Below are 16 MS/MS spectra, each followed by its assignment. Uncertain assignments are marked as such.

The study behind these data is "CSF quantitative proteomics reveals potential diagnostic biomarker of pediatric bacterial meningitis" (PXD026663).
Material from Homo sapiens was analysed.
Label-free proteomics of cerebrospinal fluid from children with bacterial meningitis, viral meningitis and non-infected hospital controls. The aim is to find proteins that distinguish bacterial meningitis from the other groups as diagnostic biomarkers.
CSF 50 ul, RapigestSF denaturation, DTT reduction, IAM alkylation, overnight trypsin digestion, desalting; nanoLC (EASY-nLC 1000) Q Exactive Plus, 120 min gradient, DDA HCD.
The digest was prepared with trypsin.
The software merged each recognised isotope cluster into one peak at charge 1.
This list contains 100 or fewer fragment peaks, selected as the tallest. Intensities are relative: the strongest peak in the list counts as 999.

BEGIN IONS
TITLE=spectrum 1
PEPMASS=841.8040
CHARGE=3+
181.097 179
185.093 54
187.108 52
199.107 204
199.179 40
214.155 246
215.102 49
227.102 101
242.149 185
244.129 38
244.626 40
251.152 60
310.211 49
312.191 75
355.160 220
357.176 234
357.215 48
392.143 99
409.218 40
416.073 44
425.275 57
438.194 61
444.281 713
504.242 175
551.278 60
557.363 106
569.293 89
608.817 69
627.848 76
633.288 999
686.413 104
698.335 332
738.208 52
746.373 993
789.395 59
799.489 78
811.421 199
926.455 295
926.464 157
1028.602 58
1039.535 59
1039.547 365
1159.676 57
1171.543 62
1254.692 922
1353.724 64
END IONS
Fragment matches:
444.281,y4
557.363,y5 +I
686.413,y6 +E
799.489,y7 +I
1028.602,y9 +QT
1254.692,y11 +PE
627.848,y11^2
242.149,b2 +(+57.02)-IA
357.176,b3 +D
504.242,b4 +F
633.288,b5 +E
746.373,b6 +L
926.464,b8-18
1039.547,b9-18
214.155,a2
181.097,internal PT-18
185.093,internal PS
199.107,internal PT
227.102,internal PE
310.211,internal IVP
312.191,internal LPT
355.160,internal PEQ
392.143,internal DFE
425.275,internal LPTI
569.293,internal PEQTI
698.335,internal PEQTIE
Top candidate: (+57.02)-IADFELPTIIVPEQTIEIPSIK 75%

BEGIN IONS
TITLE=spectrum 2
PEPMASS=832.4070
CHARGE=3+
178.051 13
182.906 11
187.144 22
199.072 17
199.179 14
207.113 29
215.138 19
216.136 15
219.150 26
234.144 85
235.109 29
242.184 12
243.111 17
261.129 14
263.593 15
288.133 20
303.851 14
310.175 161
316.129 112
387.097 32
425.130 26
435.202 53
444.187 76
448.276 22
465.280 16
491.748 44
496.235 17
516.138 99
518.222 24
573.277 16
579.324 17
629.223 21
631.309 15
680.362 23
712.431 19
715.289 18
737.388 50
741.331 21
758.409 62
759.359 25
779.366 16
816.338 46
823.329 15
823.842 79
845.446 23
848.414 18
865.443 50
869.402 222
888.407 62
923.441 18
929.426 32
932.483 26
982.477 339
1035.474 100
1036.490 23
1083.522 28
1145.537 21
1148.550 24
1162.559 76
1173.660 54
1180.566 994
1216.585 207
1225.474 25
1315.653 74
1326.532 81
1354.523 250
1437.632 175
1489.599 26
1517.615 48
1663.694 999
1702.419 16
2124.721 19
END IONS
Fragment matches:
234.144,y2 +SK
448.276,y4 +TL
579.324,y5 +M
680.362,y6 +T
737.388,y7 +G
865.443,y8 +Q
1083.522,y9 +W(+31.99)
1180.566,y10 +P
1148.550,y19^2
741.331,b6
869.402,b7 +Q
435.202,b7^2
982.477,b8 +I
491.748,b8^2
1145.537,b9 +Y
573.277,b9^2
1216.585,b10 +A
1315.653,b11 +V
216.136,y2-18
848.414,y8-17
1162.559,y10-18
631.309,y11-18^2
187.144,internal TL-28
207.113,internal SF-28
215.138,internal TL
235.109,internal SF
288.133,internal PW(+31.99)-28
316.129,internal PW(+31.99)
444.187,internal PW(+31.99)Q
Top candidate: KAFC(+57.02)SFQIYAVPW(+31.99)QGTMTLSK 90%
PTMs: carbamidomethylation on C4 and dioxidation on W13; Monoisotopic mass: 2494.2025 Da; Matched intensity: 49%; Residues whose order the peaks leave open: K1-A2, F3-F6, T18-L19, S20-K21

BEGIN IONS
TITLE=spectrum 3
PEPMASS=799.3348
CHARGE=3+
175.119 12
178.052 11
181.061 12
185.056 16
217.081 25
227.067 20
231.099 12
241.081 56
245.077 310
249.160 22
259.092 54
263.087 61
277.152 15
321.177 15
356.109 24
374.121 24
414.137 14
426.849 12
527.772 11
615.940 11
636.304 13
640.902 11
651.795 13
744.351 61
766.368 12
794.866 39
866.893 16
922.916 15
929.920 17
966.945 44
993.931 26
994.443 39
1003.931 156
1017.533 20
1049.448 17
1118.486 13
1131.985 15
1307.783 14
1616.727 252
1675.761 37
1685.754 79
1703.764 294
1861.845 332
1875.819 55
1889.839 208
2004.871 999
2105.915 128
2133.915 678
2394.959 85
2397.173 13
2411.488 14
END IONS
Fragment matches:
263.087,y2 +ED
636.304,b11^2
744.351,b13^2 +SE
1616.727,b14 +E
1703.764,b15 +S
1889.839,b16 +W
2004.871,b17 +D
2133.915,b18 +E
1131.985,b19^2 +E
245.077,y2-18
374.121,y3-18
1685.754,b15-18
993.931,b17-18^2
994.443,b17-17^2
1675.761,a15
1861.845,a16
2105.915,a18
217.081,internal SE
231.099,internal EE-28
241.081,internal EE-18
259.092,internal EE
Top candidate: GSEEYRAPRPQSEESWDEED 90%
PTMs: none; Monoisotopic mass: 2394.9836 Da; Matched intensity: 83%; Residues whose order the peaks leave open: G1-Q11, S12-E13

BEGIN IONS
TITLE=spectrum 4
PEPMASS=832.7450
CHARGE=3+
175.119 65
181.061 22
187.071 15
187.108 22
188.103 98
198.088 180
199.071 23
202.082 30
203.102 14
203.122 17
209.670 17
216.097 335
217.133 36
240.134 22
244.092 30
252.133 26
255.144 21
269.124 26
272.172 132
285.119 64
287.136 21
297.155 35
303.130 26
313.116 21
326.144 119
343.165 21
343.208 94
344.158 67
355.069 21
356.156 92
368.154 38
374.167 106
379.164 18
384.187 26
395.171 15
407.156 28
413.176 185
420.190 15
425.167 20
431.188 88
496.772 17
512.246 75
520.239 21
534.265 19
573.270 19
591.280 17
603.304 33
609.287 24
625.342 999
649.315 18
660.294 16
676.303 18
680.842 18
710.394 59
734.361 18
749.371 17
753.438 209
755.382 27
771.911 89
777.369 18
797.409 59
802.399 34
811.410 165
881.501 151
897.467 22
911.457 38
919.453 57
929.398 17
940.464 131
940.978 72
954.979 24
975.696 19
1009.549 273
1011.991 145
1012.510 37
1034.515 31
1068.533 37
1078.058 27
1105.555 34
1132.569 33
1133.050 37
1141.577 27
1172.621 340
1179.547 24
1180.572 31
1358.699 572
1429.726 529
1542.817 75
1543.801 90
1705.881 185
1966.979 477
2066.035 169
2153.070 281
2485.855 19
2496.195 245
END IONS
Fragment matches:
175.119,y1 +R
272.172,y2 +P
343.208,y3 +A
625.342,y6 +PGQ
753.438,y7 +K
881.501,y8 +Q
1009.549,y9 +Q
1172.621,y10 +Y
1358.699,y11 +W
1429.726,y12 +A
1542.817,y13 +L
771.911,y13^2
1705.881,y14 +Y
1966.979,y17 +SSS
2066.035,y18 +V
2153.070,y19 +S
216.097,b2 +(+57.02)-AS
344.158,b3 +Q
431.188,b4 +S
255.144,y2-17
496.772,y9-17^2
1068.533,y19-17^2
1132.569,y20-17^2
198.088,b2-18
326.144,b3-18
413.176,b4-18
512.246,b5-18
188.103,a2
187.108,internal SV
285.119,internal SQS-18
297.155,internal QAP
303.130,internal SQS
420.190,internal YQQ
425.167,internal SSSY
Top candidate: (+57.02)-ASQSVSSSYLAWYQQKPGQAPR 75%

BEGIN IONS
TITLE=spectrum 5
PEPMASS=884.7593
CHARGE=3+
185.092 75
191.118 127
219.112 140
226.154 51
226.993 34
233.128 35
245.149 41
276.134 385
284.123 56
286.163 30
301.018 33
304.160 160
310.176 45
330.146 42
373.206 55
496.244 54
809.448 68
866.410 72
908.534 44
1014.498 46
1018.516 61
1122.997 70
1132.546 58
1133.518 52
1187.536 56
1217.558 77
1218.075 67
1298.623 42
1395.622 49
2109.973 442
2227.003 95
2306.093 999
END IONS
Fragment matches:
304.160,y2 +ER
1018.516,y9
2109.973,y18
2306.093,y20 +PV
219.112,b2 +AF
276.134,b3 +G
191.118,a2
185.092,internal PS
Top candidate: AFGAPVPSVQWLDEDGTTVLQDER and a sodium ion in place of a proton (+21.982 Da), position not fixed by the fragments 40%

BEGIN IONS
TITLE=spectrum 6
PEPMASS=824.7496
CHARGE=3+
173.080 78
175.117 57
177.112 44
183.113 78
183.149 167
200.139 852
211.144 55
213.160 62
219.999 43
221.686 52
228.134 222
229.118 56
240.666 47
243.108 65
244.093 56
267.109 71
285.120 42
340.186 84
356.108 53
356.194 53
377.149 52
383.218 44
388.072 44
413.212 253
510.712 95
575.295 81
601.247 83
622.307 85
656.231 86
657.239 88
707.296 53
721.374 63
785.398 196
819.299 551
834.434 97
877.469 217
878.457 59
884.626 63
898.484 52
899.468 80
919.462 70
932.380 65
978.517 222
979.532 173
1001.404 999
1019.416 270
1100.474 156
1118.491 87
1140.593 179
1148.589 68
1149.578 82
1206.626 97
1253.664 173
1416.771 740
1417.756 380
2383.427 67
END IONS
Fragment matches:
175.117,y1 +R
622.307,y4 +FHY
721.374,y5 +V
877.469,y7 +GV
978.517,y8 +T
1206.626,y10 +EV
1416.771,y12 +PL
228.134,b2 +(+57.02)-GI
601.247,b5 +EDE
1149.578,b20^2
200.139,a2
340.186,internal PLE
Top candidate: (+57.02)-GIEDEQDLVPLEVTGVVFHYR 35%

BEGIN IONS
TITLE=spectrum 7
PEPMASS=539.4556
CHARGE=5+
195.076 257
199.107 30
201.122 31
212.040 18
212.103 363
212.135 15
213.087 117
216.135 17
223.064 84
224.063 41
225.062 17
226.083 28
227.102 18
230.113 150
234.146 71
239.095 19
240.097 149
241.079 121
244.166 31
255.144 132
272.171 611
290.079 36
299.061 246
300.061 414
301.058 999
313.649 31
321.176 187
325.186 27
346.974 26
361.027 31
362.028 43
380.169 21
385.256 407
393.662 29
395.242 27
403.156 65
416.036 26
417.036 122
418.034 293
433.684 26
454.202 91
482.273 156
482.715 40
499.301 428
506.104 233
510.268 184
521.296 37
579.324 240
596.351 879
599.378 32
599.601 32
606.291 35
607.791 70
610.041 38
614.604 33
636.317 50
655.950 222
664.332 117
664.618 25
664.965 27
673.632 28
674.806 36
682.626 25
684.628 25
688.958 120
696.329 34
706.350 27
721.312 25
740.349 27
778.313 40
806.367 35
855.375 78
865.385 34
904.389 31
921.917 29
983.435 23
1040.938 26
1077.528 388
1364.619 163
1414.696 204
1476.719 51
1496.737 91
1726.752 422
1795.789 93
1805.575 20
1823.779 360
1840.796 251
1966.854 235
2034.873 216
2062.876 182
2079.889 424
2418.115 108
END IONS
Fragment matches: no assignments
Top candidate: unassigned

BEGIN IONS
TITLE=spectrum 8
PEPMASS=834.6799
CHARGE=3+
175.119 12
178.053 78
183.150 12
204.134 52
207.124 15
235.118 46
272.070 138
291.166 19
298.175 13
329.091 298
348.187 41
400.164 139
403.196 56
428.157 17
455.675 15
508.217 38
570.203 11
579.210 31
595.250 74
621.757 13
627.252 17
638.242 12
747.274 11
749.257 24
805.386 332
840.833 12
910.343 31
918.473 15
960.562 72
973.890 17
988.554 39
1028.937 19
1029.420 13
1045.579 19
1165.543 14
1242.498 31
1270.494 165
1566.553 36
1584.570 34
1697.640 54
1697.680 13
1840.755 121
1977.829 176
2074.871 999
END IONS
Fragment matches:
204.134,y2 +GK
291.166,y3 +S
348.187,y4 +G
508.217,y5 +C(+57.02)
595.250,y6 +S
805.386,y8 +PL
403.196,y8^2
918.473,y9 +L
1165.543,y11 +C(+57.02)S
1840.755,y16
1977.829,y17 +H
2074.871,y18 +P
272.070,b3 +C(+39.99)GA
329.091,b4 +G
428.157,b5 +V
1584.570,b14
1697.640,b15 +L
1028.937,y18-18^2
1029.420,y18-17^2
1566.553,b14-18
400.164,a5
207.124,internal PH-28
235.118,internal PH
298.175,internal SLP
Top candidate: C(+39.99)GAGVPHC(+57.02)ERDDC(+57.02)SLPLSC(+57.02)GSGK 70%

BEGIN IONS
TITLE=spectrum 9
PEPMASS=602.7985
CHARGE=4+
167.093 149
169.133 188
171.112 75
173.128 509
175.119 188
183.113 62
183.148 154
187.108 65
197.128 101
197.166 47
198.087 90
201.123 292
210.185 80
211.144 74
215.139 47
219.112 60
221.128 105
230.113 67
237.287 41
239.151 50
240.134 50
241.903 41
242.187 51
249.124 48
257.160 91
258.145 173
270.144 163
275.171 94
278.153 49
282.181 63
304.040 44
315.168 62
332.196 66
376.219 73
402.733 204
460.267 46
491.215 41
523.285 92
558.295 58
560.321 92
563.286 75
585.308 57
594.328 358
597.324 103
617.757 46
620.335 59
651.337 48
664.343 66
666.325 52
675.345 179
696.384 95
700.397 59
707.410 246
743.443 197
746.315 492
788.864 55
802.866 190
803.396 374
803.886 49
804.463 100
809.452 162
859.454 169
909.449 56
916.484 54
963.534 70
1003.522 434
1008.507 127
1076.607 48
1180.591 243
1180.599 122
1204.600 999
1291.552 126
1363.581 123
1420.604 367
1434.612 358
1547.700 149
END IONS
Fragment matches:
275.171,y2 +QK
376.219,y3 +T
523.285,y4 +F
594.328,y5 +A
707.410,y6 +L
804.463,y7 +P
402.733,y7^2
315.168,b3 +KGE
563.286,b5 +TF
1291.552,b11
1420.604,b12 +E
746.315,b13^2 +A
802.866,b14^2 +L
257.160,y2-18
258.145,y2-17
803.396,precursor^3
1204.600,precursor^2
282.181,internal ALP
332.196,internal LAF
Top candidate: KGETFSC(+57.02)MVGH(+57.02)EALPLAFTQK 45% or KGETFSC(+57.02)M(+57.02)VGHEALPLAFTQK 20% or KGETFSC(+57.02)MVGHE(+57.02)ALPLAFTQK 5%

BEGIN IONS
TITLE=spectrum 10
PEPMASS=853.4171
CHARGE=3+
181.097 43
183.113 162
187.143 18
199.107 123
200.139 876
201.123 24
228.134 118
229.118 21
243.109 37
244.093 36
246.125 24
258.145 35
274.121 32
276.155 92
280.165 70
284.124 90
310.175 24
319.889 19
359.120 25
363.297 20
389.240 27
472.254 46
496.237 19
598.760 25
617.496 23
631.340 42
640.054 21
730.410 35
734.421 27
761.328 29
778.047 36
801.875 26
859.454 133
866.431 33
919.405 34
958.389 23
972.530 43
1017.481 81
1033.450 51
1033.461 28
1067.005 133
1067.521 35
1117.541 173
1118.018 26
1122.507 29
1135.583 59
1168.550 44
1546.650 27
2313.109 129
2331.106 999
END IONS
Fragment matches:
276.155,y2 +EK
389.240,y3 +L
631.340,y5 +NQ
730.410,y6 +V
859.454,y7 +E
972.530,y8 +L
1135.583,y9 +Y
1067.005,y17^2
1117.541,y18^2 +T
2331.106,y19 +P
228.134,b2 +NI
1017.481,b9
258.145,y2-18
2313.109,y19-18
200.139,a2
181.097,internal PT-18
183.113,internal TV-18
199.107,internal PT
201.123,internal TV
229.118,internal EV
243.109,internal NQ
244.093,internal EN
Top candidate: NIPTVNENLENYYLEVNQLEK with a sodium ion in place of a proton (+21.982 Da) (unlocalised) 90%

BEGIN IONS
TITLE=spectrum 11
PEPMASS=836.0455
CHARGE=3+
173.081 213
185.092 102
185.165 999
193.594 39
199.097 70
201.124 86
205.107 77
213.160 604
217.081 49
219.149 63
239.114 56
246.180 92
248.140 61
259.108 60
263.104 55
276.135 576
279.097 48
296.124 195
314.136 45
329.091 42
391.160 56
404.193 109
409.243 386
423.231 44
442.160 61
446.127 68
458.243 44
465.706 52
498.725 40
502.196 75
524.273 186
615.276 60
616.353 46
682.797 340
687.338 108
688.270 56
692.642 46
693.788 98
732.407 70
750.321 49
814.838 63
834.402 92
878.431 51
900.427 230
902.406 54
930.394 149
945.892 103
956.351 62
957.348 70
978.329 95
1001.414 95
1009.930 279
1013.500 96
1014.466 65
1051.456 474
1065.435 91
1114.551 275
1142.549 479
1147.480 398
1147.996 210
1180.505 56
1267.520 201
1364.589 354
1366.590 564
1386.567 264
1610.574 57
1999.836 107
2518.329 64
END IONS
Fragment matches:
246.180,y2 +VK
409.243,y3 +Y
524.273,y4 +D
687.338,y5 +Y
834.402,y6 +F
1051.456,y8 +GC(+57.02)
1180.505,y9 +E
1267.520,y10 +S
1364.589,y11 +P
682.797,y11^2
814.838,y13^2 +LE(+21.98)
945.892,y15^2 +FD
1009.930,y16^2 +Q
1147.480,y18^2 +FQ
213.160,b2 +LV
616.353,b5 +FQQ
878.431,b7 +FD
1142.549,b9 +LE(+21.98)
1001.414,y16-17^2
1065.435,y17-17^2
185.165,a2
1114.551,a9
185.092,internal PS
217.081,internal SE
248.140,internal FQ-28
263.104,internal FD
276.135,internal FQ
279.097,internal YD
296.124,internal PSE-18
314.136,internal PSE
391.160,internal QFD
404.193,internal FQQ
442.160,internal YDY
Top candidate: LVFQQFDLEPSEGC(+57.02)FYDYVK plus a sodium ion in place of a proton (+21.982 Da), site not determined 90%

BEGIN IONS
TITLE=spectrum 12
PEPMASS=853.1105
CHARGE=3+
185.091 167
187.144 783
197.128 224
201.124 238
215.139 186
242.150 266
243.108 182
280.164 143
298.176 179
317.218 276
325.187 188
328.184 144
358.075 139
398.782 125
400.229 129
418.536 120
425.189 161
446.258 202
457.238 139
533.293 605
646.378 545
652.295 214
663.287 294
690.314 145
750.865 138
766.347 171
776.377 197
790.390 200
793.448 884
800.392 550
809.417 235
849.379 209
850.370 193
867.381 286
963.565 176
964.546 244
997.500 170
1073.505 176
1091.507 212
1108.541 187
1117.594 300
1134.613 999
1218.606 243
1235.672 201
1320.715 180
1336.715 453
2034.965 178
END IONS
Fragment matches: no assignments
Top candidate: unidentified

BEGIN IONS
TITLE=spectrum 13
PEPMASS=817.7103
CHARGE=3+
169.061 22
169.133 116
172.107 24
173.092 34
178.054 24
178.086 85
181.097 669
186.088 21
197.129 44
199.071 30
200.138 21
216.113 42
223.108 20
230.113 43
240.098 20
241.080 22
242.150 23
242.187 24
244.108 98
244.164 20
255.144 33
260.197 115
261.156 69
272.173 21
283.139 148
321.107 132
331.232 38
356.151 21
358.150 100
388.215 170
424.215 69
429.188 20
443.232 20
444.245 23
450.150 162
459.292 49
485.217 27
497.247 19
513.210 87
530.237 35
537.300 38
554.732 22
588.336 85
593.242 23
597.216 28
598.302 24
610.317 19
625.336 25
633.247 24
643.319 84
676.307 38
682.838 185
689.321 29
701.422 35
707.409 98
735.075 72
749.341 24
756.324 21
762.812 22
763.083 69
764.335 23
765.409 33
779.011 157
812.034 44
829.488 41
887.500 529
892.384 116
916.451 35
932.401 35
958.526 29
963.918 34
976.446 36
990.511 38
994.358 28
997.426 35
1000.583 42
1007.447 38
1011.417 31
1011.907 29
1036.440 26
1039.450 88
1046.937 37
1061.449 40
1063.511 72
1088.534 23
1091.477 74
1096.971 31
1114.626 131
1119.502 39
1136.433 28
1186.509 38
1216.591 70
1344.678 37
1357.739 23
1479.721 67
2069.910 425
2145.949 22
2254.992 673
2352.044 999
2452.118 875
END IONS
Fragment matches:
260.197,y2 +IK
331.232,y3 +A
459.292,y4 +Q
588.336,y5 +E
701.422,y6 +I
829.488,y7 +Q
958.526,y8 +E
1216.591,y10 +EE
1344.678,y11 +Q
2069.910,y18
2254.992,y20 +GQ
2352.044,y21 +P
197.129,b2 +VP
994.358,b10
242.187,y2-18
1119.502,y20-17^2
169.133,a2
812.034,precursor-17^3
283.139,internal PGQ
Top candidate: VPGQGSSEDDLQEEEQIEQAIK with a sodium ion in place of a proton (+21.982 Da); the site is not settled 90%

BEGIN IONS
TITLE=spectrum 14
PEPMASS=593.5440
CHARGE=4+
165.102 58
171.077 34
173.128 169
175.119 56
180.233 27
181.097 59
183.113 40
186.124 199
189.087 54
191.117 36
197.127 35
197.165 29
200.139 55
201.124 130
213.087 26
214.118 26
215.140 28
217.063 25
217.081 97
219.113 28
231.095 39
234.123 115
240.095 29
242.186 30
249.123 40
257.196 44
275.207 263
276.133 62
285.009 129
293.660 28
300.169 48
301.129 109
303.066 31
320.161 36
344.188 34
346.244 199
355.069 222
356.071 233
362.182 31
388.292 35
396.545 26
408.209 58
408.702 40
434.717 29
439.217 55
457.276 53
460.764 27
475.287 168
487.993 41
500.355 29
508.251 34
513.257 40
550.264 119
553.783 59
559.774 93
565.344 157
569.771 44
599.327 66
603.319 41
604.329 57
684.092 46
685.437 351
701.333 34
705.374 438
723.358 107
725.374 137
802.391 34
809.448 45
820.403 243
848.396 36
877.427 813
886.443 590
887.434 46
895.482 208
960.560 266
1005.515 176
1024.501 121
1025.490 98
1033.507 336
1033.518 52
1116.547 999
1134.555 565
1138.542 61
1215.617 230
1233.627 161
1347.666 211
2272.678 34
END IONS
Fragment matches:
275.207,y2 +KK
346.244,y3 +A
475.287,y4 +E
604.329,y5 +E
705.374,y6 +T
820.403,y7 +D
877.427,y8 +G
439.217,y8^2
1024.501,y9 +F
1138.542,y10 +N
569.771,y10^2
186.124,b1 +(+57.02)-K
599.327,b4 +LYH
300.169,b4^2
408.209,b6^2 +SE
886.443,b7 +A
1033.507,b8 +F
1134.555,b9 +T
1233.627,b10 +V
1347.666,b11 +N
257.196,y2-18
457.276,y4-18
293.660,y5-18^2
344.188,y6-18^2
802.391,y7-18
434.717,b7-18^2
508.251,b8-18^2
1116.547,b9-18
1215.617,b10-18
1005.515,a8
173.128,internal TV-28
183.113,internal TV-18
189.087,internal SE-28
191.117,internal AF-28
200.139,internal AK
201.124,internal TV
213.087,internal TE-18
214.118,internal VN
217.081,internal SE
219.113,internal AF
231.095,internal TE
249.123,internal FT
301.129,internal YH
320.161,internal AFT
Top candidate: (+57.02)-KLYHSEAFTVNFGDTEEAKK 50% or K(+57.02)LYHSEAFTVNFGDTEEAKK 10% or KLYH(+57.02)SEAFTVNFGDTEEAKK 10%

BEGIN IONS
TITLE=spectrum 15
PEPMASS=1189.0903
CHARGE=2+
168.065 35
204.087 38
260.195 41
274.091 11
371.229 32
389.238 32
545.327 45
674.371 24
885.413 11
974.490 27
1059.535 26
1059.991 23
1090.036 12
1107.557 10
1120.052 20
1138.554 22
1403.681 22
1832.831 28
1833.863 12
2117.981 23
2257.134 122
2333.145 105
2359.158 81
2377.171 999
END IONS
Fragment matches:
260.195,y2 +IK
389.238,y3 +E
2117.981,b20
371.229,y3-18
1059.535,y20-18^2
2377.171,precursor
Top candidate: QP(+15.99)AEKATSDEKDSVSNIATEIK 30%

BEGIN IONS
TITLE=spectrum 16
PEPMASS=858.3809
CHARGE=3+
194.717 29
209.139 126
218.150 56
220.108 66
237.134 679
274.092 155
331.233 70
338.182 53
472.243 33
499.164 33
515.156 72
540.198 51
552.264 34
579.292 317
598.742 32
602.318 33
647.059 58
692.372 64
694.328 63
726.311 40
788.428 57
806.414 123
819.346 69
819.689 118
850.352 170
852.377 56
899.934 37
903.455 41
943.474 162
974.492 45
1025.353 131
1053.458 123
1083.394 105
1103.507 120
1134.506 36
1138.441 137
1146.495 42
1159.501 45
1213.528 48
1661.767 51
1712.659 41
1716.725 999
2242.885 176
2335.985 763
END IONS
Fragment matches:
338.182,y2 +YR
579.292,y5 +PGS
692.372,y6 +L
806.414,y7 +N
943.474,y8 +H
472.243,y8^2
1103.507,y9 +C(+57.02)
552.264,y9^2
694.328,y12^2 +GQV
1716.725,y15-17
852.377,precursor-18^3
Top candidate: C(+57.02)ETGVHRC(+57.02)GEGQVC(+57.02)HNLPGSYR 90%
PTMs: carbamidomethylation on C1, carbamidomethylation on C8 and carbamidomethylation on C14; Monoisotopic mass: 2572.1118 Da; Matched intensity: 35%; Residues whose order the peaks leave open: C1-E10, G11-V13, P18-S20, Y21-R22